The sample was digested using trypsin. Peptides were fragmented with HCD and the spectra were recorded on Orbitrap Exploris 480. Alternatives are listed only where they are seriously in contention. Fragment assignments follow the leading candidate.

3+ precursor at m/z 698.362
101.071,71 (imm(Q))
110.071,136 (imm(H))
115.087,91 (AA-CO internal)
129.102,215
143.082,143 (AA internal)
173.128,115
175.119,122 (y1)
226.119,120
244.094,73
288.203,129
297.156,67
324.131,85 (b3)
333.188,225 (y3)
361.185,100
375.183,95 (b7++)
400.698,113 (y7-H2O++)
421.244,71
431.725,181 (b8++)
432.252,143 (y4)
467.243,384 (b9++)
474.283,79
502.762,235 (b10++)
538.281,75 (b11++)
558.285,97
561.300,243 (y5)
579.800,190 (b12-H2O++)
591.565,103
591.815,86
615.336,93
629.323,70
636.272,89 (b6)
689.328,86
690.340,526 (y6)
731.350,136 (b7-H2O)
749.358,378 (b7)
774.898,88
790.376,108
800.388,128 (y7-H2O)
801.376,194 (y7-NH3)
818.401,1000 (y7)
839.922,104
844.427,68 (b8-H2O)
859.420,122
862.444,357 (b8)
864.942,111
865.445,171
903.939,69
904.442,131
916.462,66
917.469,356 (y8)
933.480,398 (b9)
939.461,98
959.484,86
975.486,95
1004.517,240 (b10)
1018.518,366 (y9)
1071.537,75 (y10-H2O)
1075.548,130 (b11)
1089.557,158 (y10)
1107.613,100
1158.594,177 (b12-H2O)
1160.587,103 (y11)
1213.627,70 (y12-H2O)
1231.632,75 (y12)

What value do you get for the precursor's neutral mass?
2092.064 Da, from (m/z − 1.00728) × 3.

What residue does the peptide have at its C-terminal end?
Arginine, symbol R.

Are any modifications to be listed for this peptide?
No, nothing to report.

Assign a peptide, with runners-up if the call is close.
EGHPNTLIAAATVQEEVGTR (prob. 0.99)

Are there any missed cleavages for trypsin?
Count: 0.

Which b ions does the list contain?
b3, b6, b7, b8, b9, b10 and b11.

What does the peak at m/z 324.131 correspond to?
The peak at m/z 324.131 comes from b3, that is, the first 3 residues (EGH), charge 1+.

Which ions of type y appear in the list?
y1, y3, y4, y5, y6, y7, y8, y9, y10, y11 and y12.